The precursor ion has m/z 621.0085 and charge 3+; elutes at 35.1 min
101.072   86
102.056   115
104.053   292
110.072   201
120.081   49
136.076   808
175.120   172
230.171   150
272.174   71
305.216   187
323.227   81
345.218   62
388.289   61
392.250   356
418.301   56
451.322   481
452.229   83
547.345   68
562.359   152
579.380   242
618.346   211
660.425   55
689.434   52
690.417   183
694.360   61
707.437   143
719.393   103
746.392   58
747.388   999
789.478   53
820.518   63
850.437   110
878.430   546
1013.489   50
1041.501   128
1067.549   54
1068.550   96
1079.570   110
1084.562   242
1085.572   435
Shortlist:
  (+304.21)-SPEEMYIQQK(+304.21) (99%)
PTMs: a TMTpro tag on the N-terminus and a TMTpro tag on K10; Chemical formula: C70[13C]14H135N15[15N]4O25S; Precursor error: +4.7 ppm; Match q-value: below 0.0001; Source protein: Beta-catenin-interacting protein 1 (Ctnnbip1, Q9JJN6); Location: 10-19; Organism: Mus musculus; Precursor neutral mass: 1860.004 Da; Order not shown by the fragments: P2-E3
Annotation:
mz,ion
101.072,immonium Q
102.056,immonium E
104.053,immonium M
136.076,immonium Y
305.216,cleaved tag
392.250,b1
451.322,y1
562.359,y2-NH3
579.380,y2
618.346,b3
689.434,y3-H2O
690.417,y3-NH3
707.437,y3
719.393,a4
747.388,b4
820.518,y4
850.437,a5
878.430,b5
1041.501,b6

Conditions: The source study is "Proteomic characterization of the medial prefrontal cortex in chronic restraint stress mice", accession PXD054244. This one is from Mus musculus. Sample conditions: material: medial prefrontal cortex. Digestion was done with trypsin. Analysis was carried out on Orbitrap Fusion Lumos.